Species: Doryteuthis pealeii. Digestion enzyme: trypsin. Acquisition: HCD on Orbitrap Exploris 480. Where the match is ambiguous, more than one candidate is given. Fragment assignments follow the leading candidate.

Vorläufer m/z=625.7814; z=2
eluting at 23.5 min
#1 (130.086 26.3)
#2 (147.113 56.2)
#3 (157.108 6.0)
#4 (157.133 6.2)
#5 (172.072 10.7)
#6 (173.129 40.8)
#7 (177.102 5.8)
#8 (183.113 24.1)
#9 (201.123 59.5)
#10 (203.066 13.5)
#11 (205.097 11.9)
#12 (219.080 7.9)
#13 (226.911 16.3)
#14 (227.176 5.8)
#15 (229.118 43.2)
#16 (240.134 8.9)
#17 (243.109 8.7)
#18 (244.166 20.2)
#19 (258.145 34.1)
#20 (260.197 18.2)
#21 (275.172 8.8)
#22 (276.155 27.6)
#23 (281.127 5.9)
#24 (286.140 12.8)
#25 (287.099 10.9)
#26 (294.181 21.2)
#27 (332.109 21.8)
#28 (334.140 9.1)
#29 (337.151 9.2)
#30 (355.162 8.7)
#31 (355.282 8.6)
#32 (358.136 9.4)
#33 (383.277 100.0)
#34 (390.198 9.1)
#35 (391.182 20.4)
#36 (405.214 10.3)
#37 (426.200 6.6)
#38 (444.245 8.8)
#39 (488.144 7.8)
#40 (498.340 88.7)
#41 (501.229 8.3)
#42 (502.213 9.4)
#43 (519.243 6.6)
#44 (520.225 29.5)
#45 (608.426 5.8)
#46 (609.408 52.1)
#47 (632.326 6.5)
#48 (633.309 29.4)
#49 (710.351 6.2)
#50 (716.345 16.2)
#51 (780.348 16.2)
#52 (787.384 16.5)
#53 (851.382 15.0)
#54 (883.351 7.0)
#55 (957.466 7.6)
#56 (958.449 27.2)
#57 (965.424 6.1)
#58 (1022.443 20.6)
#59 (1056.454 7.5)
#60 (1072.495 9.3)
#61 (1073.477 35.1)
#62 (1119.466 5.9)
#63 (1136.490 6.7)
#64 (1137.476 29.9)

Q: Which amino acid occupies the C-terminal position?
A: Lysine, K.

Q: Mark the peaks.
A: {"y1 +K": 147.11, "y2 +Q(+0.98)": 276.16, "y3 +D": 391.18, "y4 +Q(+0.98)": 520.23, "y5 +I": 633.31, "y6 +M(+15.99)": 780.35, "y7 +A": 851.38, "y8 +N": 965.42, "y9 +G": 1022.44, "y10 +D": 1137.48, "b2 +ID": 229.12, "b3 +G": 286.14, "y1-NH3": 130.09, "y4-H2O": 502.21, "y6-CH4SO": 716.35, "y7-CH4SO": 787.38, "y9-CH4SO": 958.45, "y10-CH4SO": 1073.48, "y10-H2O": 1119.47, "a2": 201.12, "a3": 258.15, "internal-GNA": 243.11, "internal-DGN": 287.10, "internal-DGNA": 358.14}

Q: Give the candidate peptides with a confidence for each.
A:
1. IDGNAM(+15.99)IQ(+0.98)DQ(+0.98)K (prob. 0.95)

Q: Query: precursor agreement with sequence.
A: Since the calculated m/z is 625.7821, the error works out to -1.1 ppm.